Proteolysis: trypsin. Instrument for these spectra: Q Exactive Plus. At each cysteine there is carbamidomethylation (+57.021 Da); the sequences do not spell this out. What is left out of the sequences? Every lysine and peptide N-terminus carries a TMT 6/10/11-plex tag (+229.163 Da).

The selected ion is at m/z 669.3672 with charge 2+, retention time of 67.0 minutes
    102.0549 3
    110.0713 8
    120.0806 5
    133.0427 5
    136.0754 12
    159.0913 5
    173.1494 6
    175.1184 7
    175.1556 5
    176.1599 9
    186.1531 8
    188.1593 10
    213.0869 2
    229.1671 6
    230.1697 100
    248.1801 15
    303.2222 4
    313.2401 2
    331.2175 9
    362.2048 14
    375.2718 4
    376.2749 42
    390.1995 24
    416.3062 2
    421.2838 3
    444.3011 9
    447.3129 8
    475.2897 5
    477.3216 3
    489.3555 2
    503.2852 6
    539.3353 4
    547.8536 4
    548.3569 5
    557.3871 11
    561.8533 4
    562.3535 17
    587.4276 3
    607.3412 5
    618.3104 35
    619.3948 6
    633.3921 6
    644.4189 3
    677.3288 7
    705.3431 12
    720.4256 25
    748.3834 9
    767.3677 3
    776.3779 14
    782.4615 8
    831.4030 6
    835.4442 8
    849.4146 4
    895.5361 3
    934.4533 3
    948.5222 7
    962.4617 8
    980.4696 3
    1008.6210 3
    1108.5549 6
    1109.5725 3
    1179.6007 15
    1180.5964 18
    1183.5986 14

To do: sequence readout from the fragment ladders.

The neutral mass of the precursor (m/z 669.3672, 2+) is 1336.720 Da.

Series: y; read from: C-terminus; start: water plus a proton (19.018):
y1 376.2749: +357.2571 = K(+229.16)
y2 562.3535: +186.0786 = W
y3 633.3921: +71.0386 = A
y4 720.4256: +87.0335 = S
y5 835.4442: +115.0186 = D
y6 948.5222: +113.0780 = L/I
Last y -> MH+ (whole peptide): 389.20 = C(+57.02) with the terminal +229.16

Here is the b series, read from the N-terminus and starting from a proton (1.007):
b1 390.1995: +389.1922 = C(+57.02) with the terminal +229.16
b2 503.2852: +113.0857 = L/I
b3 618.3104: +115.0252 = D
b4 705.3431: +87.0327 = S
b5 776.3779: +71.0348 = A
b6 962.4617: +186.0838 = W
Final b -> MH+ less water: 357.25 = K(+229.16)

Peptide matched to the spectrum: CLDSAWK, computed mass 1336.722 Da. Note that the steps do not separate L from I.

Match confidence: confident
Annotation: y1 = 376.2749, y2 = 562.3535, y3 = 633.3921, y4 = 720.4256, y5 = 835.4442, y6 = 948.5222, b1 = 390.1995, b2 = 503.2852, b3 = 618.3104, b4 = 705.3431, b5 = 776.3779, b6 = 962.4617, a1 = 362.2048, a2 = 475.2897, a5 = 748.3834, imm(C(cam)) = 133.0427, imm(W) = 159.0913, tag ion = 230.1697